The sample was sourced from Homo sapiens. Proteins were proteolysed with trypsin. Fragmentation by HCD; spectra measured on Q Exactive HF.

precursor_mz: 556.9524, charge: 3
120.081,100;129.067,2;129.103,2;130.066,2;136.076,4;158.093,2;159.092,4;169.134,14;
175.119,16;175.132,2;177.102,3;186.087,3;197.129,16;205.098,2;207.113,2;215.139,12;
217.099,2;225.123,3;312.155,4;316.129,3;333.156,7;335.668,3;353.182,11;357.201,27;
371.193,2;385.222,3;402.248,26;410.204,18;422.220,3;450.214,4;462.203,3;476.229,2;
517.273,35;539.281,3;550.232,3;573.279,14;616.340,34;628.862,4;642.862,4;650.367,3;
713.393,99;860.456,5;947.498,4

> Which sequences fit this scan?
EIQGFFSFPVDNLR
Confidence: 99%

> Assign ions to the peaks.
- y1, 175.119
- y3, 402.248
- y4, 517.273
- y5, 616.340
- y6, 713.393
- y6++, 357.201
- y7, 860.456
- y8, 947.498
- b3, 371.193
- y1-NH3, 158.093
- y3-NH3, 385.222
- y7-NH3++, 422.220
- b2-H2O, 225.123
- b3-H2O, 353.182
- b4-H2O, 410.204
- a2, 215.139
- int. PV-CO, 169.134
- int. GF-CO, 177.102
- int. QG, 186.087
- int. PV, 197.129
- int. GF, 205.098
- int. PVD, 312.155
- int. QGF, 333.156
- int. PVDNL, 539.281
- F immonium, 120.081